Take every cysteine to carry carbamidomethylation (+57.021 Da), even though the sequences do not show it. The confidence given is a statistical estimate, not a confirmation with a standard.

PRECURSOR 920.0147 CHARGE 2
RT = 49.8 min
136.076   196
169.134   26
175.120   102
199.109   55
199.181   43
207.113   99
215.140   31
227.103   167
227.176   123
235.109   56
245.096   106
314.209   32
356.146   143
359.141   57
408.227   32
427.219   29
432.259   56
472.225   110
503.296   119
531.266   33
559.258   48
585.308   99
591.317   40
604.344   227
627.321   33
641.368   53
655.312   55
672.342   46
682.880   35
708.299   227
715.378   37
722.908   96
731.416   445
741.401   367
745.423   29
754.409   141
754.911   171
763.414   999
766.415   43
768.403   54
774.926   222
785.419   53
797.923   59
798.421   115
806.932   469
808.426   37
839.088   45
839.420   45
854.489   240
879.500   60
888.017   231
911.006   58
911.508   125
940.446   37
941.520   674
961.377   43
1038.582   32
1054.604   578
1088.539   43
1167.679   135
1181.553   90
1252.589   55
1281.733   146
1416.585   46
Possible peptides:
  LLSPM(ox)NLLSLHTASGLR [99%]
Modifications: oxidation on M5
Monoisotopic mass: 1838.0084 Da
Matched intensity: 77%
Source protein: Sphingosine kinase 1 (SPHK1, Q9NYA1)
Protein positions: 146-162
Organism: Homo sapiens
Measured neutral mass: 1838.015 Da
Stretches of unproven order: P4-M5, S14-L16
What each peak is: y_1+ 175.120; a_2+ 199.181; b_2+ 227.176; int(PM(ox)) 245.096; b_3+ 314.209; int(PM(ox)N) 359.141; y_4+ 432.259; int(PM(ox)NL) 472.225; y_5+ 503.296; int(PM(ox)NLL) 585.308; y_6+ 604.344; y_12++ 641.368; b_6-NH3+ 655.312; b_6+ 672.342; y_14-CH4SO++ 731.416; y_7+ 741.401; y_14-H2O++ 754.409; y_14-H2O++ isotope 754.911; y_14++ 763.414; b_7-NH3+ 768.403; y_15-CH4SO++ 774.926; b_7+ 785.419; y_15-H2O++ 797.923; y_15-NH3++ 798.421; y_15++ 806.932; y_8+ 854.489; precursor-CH4SO++ 888.017; precursor-H2O++ 911.006; precursor-NH3++ 911.508; y_9+ 941.520; y_10+ 1054.604; y_11+ 1167.679; y_12+ 1281.733

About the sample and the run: This sample is of Homo sapiens origin. Peptides were produced with trypsin as the protease. Peptides were fragmented with HCD.